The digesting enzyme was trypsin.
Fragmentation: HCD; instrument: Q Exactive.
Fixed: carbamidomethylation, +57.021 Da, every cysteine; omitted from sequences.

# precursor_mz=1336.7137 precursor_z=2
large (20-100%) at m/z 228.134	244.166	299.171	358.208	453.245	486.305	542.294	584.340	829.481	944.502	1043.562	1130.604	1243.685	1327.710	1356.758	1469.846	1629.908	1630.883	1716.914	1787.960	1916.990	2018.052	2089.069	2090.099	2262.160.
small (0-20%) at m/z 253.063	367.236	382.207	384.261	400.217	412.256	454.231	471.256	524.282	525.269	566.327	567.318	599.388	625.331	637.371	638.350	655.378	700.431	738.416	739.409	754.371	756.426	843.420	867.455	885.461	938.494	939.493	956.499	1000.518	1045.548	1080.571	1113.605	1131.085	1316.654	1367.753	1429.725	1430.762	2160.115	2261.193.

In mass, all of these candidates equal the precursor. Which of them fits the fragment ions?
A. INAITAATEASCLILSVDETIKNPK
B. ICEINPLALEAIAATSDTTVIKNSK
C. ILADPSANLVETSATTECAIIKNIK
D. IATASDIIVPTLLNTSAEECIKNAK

The answer is A, INAITAATEASCLILSVDETIKNPK. How many b and y ions does each candidate match? 32 for A, 0 for B, 1 for C and 1 for D.

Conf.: 99%
Interpreted peaks:
y(2)+: 244.17
y(3)+: 358.21
y(4)+: 486.31
y(5)+: 599.39
y(6)+: 700.43
y(7)+: 829.48
y(8)+: 944.50
y(9)+: 1043.56
y(10)+: 1130.60
y(11)+: 1243.69
y(12)+: 1356.76
y(13)+: 1469.85
y(14)+: 1629.91
y(15)+: 1716.91
y(16)+: 1787.96
y(17)+: 1916.99
y(18)+: 2018.05
y(19)+: 2089.07
y(20)+: 2160.12
y(20)++: 1080.57
y(21)+: 2261.19
y(21)++: 1131.09
b(2)+: 228.13
b(3)+: 299.17
b(4)+: 412.26
b(6)+: 584.34
b(7)+: 655.38
b(8)+: 756.43
b(9)+: 885.46
b(10)+: 956.50
b(13)+: 1316.65
b(14)+: 1429.73
y(18)-H2O++: 1000.52
b(6)-H2O+: 566.33
b(6)-NH3+: 567.32
b(7)-H2O+: 637.37
b(7)-NH3+: 638.35
b(8)-H2O+: 738.42
b(8)-NH3+: 739.41
b(9)-H2O+: 867.46
b(10)-H2O+: 938.49
b(10)-NH3+: 939.49
a(4)+: 384.26
precursor-H2O++: 1327.71
int(NAIT): 400.22